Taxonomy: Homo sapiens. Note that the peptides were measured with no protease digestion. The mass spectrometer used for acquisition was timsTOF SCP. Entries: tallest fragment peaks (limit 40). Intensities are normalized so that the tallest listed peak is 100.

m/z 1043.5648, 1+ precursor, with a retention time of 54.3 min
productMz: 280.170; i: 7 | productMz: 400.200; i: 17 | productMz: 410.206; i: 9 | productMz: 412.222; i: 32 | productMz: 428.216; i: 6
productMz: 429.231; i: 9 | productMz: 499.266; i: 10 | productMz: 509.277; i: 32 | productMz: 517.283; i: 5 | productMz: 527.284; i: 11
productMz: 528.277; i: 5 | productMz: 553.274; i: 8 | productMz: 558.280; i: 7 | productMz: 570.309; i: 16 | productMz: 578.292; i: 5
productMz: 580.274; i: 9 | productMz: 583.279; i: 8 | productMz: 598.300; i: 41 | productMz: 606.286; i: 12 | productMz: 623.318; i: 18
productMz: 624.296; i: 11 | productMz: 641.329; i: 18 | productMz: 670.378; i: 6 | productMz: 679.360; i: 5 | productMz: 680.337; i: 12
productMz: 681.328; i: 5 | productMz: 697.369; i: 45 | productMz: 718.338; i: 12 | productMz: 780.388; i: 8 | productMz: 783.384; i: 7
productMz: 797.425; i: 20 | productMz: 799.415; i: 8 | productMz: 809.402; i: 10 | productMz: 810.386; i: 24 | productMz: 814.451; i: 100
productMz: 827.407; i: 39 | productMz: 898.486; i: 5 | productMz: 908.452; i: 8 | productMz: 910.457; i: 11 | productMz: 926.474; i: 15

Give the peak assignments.
517.283 → y4
814.451 → y7 +PTV
428.216 → b4
527.284 → b5 +V
641.329 → b6 +N
827.407 → b7 +W
926.474 → b8 +V
499.266 → y4-H2O
797.425 → y7-NH3
410.206 → b4-H2O
509.277 → b5-H2O
623.318 → b6-H2O
624.296 → b6-NH3
809.402 → b7-H2O
810.386 → b7-NH3
799.415 → a7
898.486 → a8
400.200 → internal VNW
412.222 → internal PTVN
598.300 → internal PTVNW
697.369 → internal PTVNWV

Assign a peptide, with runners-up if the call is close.
TQPTVNWVV
Reliability: 99%

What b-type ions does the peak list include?
b4, b5, b6, b7 and b8.

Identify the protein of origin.
Epidermal growth factor receptor substrate 15-like 1 (EPS15L1, Q9UBC2), residues 263 to 271.